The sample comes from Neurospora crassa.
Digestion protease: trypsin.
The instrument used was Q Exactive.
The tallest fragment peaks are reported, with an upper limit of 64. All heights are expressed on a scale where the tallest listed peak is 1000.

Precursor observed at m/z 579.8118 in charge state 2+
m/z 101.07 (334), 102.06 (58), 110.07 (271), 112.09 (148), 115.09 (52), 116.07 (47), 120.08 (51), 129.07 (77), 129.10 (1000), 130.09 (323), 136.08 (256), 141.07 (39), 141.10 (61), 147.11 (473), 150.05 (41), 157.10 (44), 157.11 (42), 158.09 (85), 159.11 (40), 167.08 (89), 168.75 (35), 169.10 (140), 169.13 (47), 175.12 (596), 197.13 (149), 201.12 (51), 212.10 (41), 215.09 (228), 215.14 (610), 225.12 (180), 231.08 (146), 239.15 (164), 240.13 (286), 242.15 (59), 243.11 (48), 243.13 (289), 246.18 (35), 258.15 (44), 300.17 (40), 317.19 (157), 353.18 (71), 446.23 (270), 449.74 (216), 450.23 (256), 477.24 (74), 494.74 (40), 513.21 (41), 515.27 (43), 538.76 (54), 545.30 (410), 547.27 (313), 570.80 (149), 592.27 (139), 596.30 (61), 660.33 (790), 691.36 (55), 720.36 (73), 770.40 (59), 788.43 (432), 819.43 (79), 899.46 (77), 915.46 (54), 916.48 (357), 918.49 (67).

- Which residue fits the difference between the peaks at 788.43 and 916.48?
  A difference of 128.05 is observed; it matches glutamine (Q), residue mass 128.06.

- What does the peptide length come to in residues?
  The peptide is 10 residues long.

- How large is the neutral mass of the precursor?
  1157.609 Da, the result of (m/z minus 1.00728) times 2.

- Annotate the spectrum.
  175.12 [y(1) +R], 317.19 [y(3) +AA], 446.23 [y(4) +E], 545.30 [y(5) +V], 660.33 [y(6) +D], 788.43 [y(7) +K], 916.48 [y(8) +Q], 243.13 [b(2) +EL], 157.11 [y(1)-H2O], 158.09 [y(1)-NH3], 300.17 [y(3)-NH3], 899.46 [y(8)-NH3], 449.74 [y(8)-H2O++], 450.23 [y(8)-NH3++], 225.12 [b(2)-H2O], 353.18 [b(3)-H2O], 596.30 [b(5)-H2O], 102.06 [a(1)], 215.14 [a(2)], 570.80 [prec-H2O++], 242.15 [LQ internal], 101.07 [Imm-Q], 112.09 [Imm-R-NH3]

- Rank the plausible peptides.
  - ELQKDVEAAR, probability 99%

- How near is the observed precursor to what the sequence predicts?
  The calculated m/z is 579.8093, so the error is +4.3 ppm.

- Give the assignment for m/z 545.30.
  Assignment for m/z 545.30: y(5), i.e. the last 5 residues (VEAAR), charge 1+.

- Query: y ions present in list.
  y1, y3, y4, y5, y6, y7 and y8.

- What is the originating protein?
  Xanthine phosphoribosyltransferase 1 (NCU05542, Q7S721), residues 124 to 133.